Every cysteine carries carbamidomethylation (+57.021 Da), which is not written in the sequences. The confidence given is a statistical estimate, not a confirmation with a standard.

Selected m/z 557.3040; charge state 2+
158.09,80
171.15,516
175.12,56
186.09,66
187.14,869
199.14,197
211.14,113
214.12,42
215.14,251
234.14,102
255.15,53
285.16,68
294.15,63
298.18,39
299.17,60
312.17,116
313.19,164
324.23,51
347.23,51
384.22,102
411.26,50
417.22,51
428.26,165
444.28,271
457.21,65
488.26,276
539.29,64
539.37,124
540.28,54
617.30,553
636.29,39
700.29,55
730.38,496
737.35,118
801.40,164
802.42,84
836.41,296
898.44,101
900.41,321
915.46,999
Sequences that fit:
* VVNALEAQNR (confident)
Formula: C46H80N16O16
Precursor mass error: -0.3 ppm
Bond coverage: 7 of 9
Residues whose order the peaks leave open: Q8-N9
Ion assignments: y1-NH3 (158.09), a2 (171.15), y1 (175.12), internal-NA (186.09), b2 (199.14), internal-VN (214.12), internal-VNA (285.16), internal-NAL (299.17), b3 (313.19), b4 (384.22), y3 (417.22), y4 (488.26), y5 (617.30), y6 (730.38), y8-NH3 (898.44), y8 (915.46)

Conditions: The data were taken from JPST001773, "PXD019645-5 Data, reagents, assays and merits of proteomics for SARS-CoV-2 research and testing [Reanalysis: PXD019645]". Digestion was done with trypsin. The instrument was Orbitrap Fusion Lumos.